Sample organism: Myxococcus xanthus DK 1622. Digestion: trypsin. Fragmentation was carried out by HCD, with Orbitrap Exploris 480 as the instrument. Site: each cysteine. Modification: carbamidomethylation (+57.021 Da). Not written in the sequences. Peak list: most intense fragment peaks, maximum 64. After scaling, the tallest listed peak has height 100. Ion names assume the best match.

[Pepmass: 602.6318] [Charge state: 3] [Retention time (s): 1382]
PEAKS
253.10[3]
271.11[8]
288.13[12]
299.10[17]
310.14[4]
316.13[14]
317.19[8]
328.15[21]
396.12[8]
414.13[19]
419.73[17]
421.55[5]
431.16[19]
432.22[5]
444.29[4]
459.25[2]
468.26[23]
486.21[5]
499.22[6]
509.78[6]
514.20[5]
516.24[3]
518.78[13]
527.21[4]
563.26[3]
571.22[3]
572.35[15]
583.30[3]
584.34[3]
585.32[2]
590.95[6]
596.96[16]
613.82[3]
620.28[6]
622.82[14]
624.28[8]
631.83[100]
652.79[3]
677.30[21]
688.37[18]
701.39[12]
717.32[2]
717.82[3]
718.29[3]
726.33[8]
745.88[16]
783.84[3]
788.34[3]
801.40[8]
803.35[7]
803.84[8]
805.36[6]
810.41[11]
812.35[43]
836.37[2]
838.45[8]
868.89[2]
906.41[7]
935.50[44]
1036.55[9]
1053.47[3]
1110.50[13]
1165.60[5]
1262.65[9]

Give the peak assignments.
444.29 = y4; 572.35 = y6 +GA; 701.39 = y7 +E; 838.45 = y8 +H; 419.73 = y8(2+); 935.50 = y9 +P; 468.26 = y9(2+); 1036.55 = y10 +T; 518.78 = y10(2+); 1165.60 = y11 +E; 583.30 = y11(2+); 1262.65 = y12 +P; 631.83 = y12(2+); 688.37 = y13(2+) +L; 745.88 = y14(2+) +D; 810.41 = y15(2+) +E; 316.13 = b2 +WE; 431.16 = b3 +D; 459.25 = y9-H2O(2+); 509.78 = y10-H2O(2+); 622.82 = y12-H2O(2+); 801.40 = y15-H2O(2+); 288.13 = a2; 596.96 = precursor-NH3(3+); 310.14 = internal-PET-H2O; 328.15 = internal-PET

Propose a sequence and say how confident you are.
  WEDLPETPHEGAGVLR (99%)

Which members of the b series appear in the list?
b2 and b3.